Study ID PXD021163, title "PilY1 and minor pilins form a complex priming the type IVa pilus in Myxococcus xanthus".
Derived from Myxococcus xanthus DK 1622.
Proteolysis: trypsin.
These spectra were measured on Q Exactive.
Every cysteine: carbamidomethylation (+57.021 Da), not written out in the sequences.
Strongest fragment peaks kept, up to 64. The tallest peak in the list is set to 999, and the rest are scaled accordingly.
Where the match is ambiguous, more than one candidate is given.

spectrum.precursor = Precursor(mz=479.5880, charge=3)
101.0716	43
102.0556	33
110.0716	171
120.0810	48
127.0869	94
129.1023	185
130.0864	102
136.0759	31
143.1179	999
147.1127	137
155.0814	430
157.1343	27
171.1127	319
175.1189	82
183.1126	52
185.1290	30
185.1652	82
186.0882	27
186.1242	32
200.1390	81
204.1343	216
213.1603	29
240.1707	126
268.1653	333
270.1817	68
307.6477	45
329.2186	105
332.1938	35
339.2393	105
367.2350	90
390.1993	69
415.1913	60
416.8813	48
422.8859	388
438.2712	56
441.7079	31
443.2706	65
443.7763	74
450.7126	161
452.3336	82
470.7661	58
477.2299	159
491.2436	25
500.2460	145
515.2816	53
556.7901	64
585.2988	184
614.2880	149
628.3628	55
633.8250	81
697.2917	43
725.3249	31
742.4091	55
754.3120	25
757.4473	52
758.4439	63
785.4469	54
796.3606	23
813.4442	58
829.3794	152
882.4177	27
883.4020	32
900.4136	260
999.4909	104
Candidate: AVPGLVASQHSGEGK
Match confidence: 99%
Modified residues: none | Molecular formula: C61H101N19O21 | Monoisotopic mass: 1435.7419 Da | Cleavages seen: 11 of 14
Annotation:
101.0716	43 <imm. Q>
102.0556	33 <imm. E>
110.0716	171 <imm. H>
120.0810	48 <none>
127.0869	94 <int(PG-CO)>
129.1023	185 <y1-H2O>
130.0864	102 <y1-NH3>
136.0759	31 <none>
143.1179	999 <a2>
147.1127	137 <y1>
155.0814	430 <int(PG)>
157.1343	27 <none>
171.1127	319 <b2>
175.1189	82 <none>
183.1126	52 <none>
185.1290	30 <none>
185.1652	82 <int(LV-CO)>
186.0882	27 <none>
186.1242	32 <y2-H2O>
200.1390	81 <none>
204.1343	216 <y2>
213.1603	29 <int(LV)>
240.1707	126 <a3>
268.1653	333 <b3>
270.1817	68 <int(GLV)>
307.6477	45 <y6++>
329.2186	105 <none>
332.1938	35 <none>
339.2393	105 <none>
367.2350	90 <int(VPGL)>
390.1993	69 <y4>
415.1913	60 <y8++>
416.8813	48 <none>
422.8859	388 <y13+++>
438.2712	56 <b5>
441.7079	31 <y9-H2O++>
443.2706	65 <none>
443.7763	74 <none>
450.7126	161 <y9++>
452.3336	82 <none>
470.7661	58 <none>
477.2299	159 <y5>
491.2436	25 <y10-H2O++>
500.2460	145 <y10++>
515.2816	53 <b11-H2O++>
556.7901	64 <y11++>
585.2988	184 <y12++>
614.2880	149 <y6>
628.3628	55 <none>
633.8250	81 <y13++>
697.2917	43 <none>
725.3249	31 <y7-NH3>
742.4091	55 <none>
754.3120	25 <none>
757.4473	52 <none>
758.4439	63 <none>
785.4469	54 <none>
796.3606	23 <none>
813.4442	58 <none>
829.3794	152 <y8>
882.4177	27 <none>
883.4020	32 <none>
900.4136	260 <y9>
999.4909	104 <y10>